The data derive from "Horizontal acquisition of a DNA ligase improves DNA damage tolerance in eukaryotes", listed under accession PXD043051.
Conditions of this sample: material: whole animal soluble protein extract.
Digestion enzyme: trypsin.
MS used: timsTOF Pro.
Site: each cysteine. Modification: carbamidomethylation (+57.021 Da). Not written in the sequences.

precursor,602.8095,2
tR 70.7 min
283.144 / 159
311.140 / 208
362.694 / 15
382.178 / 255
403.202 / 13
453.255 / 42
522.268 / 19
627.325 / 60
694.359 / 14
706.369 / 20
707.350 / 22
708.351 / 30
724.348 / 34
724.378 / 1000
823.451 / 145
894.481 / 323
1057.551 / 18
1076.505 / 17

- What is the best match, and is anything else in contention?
  FYAVPSAFFR - very strong

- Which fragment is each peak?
  627.325 (y5+); 724.378 (y6+); 362.694 (y6++); 823.451 (y7+); 894.481 (y8+); 1057.551 (y9+); 311.140 (b2+); 382.178 (b3+); 706.369 (y6-H2O+); 707.350 (y6-NH3+); 283.144 (a2+); 403.202 (int(PSAF))

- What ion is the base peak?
  Identity of m/z 724.378: y6+ - the last 6 residues (PSAFFR), charge 1+.

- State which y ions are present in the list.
  y5, y6, y7, y8 and y9.

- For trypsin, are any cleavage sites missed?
  No, none.

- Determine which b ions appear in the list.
  b2 and b3.